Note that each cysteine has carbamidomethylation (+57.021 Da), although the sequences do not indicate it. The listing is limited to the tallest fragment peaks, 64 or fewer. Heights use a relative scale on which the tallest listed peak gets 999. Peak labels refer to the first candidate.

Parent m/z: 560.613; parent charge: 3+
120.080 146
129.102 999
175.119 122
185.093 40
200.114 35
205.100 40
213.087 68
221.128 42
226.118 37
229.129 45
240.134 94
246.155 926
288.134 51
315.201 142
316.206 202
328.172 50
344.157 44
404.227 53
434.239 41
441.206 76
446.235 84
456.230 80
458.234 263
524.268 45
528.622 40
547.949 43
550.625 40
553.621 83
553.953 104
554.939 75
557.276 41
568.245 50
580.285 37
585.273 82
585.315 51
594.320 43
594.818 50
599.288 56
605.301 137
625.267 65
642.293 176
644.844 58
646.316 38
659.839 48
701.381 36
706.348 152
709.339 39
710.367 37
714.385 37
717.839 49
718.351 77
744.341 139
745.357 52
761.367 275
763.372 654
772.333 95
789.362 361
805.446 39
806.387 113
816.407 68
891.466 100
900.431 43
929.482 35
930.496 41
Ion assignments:
- 175.119: y1
- 246.155: y2
- 458.234: y4
- 605.301: y5
- 706.348: y6
- 763.372: y7
- 891.466: y8
- 446.235: y8 2+
- 200.114: b1
- 328.172: b2
- 456.230: b3
- 585.273: b4
- 642.293: b5
- 789.362: b6
- 717.839: b12 2+
- 229.129: y2-NH3
- 344.157: y3-NH3
- 441.206: y4-NH3
- 745.357: y7-H2O
- 568.245: b4-NH3
- 625.267: b5-NH3
- 772.333: b6-NH3
- 900.431: b7-NH3
- 557.276: a4
- 761.367: a6
- 554.939: precursor-NH3 3+
- 185.093: internal-PD-CO
- 213.087: internal-PD
- 434.239: internal-FKGT
- 120.080: imm. F
Leading candidate: (carb)-RQQEGFKGTFPDAR
Reliability: 99%
Lower-ranked matches: none
Modified residues: carbamylation on the N-terminus
Calculated monoisotopic mass: 1678.8176 Da
Share of listed intensity explained: 59%
Bond coverage: 12 of 13
Organism: Homo sapiens
Precursor neutral mass: 1678.817 Da
Residues whose order the peaks leave open: P11-D12

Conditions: Organism: Homo sapiens. Experimental condition: clinical group: histologically normal; time: fetal; material: testis; extract: basic reversed-phase peptide fractionation; method: basic reversed-phase fractionation, LTQ Orbitrap Elite; fraction: 26. For digestion, trypsin was used. The fragments were produced by HCD.